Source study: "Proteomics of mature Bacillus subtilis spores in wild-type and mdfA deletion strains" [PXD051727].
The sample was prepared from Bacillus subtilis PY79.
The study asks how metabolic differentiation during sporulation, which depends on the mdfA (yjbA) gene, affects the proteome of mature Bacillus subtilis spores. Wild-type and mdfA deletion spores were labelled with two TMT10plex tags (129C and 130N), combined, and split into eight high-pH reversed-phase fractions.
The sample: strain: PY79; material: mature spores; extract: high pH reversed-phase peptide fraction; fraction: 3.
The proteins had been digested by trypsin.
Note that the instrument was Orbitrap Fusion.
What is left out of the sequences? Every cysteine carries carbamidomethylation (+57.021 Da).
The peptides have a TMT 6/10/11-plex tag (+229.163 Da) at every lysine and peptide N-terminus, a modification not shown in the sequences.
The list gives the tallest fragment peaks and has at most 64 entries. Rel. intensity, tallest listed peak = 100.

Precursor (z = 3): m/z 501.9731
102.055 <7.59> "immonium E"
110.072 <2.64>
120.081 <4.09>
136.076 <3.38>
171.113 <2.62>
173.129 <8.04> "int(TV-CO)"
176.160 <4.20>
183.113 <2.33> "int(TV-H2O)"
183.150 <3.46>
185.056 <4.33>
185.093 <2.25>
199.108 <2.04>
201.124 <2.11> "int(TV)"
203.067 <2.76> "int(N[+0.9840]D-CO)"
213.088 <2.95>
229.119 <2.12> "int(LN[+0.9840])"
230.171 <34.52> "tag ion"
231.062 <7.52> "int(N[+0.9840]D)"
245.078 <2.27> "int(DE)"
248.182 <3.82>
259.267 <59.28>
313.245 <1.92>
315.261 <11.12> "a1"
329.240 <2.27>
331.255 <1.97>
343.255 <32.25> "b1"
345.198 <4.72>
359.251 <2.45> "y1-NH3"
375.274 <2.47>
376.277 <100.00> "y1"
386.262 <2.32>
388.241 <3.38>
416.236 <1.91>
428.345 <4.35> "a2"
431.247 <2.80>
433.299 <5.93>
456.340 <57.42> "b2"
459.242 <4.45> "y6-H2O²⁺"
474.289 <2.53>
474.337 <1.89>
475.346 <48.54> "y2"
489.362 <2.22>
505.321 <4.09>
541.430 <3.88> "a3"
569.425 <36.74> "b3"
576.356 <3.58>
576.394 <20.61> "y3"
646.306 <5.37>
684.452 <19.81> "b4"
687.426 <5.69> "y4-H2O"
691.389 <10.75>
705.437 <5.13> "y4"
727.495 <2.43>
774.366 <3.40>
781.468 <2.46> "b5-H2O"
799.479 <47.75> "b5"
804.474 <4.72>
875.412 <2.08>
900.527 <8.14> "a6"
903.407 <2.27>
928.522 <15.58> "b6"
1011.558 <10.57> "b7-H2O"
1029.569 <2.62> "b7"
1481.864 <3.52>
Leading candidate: ILLN[+0.9840]DETVK, almost certain, 99%
Modifications: deamidation on N4
Backbone bonds with an ion: 8 of 8
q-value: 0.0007
Order taken from the database: none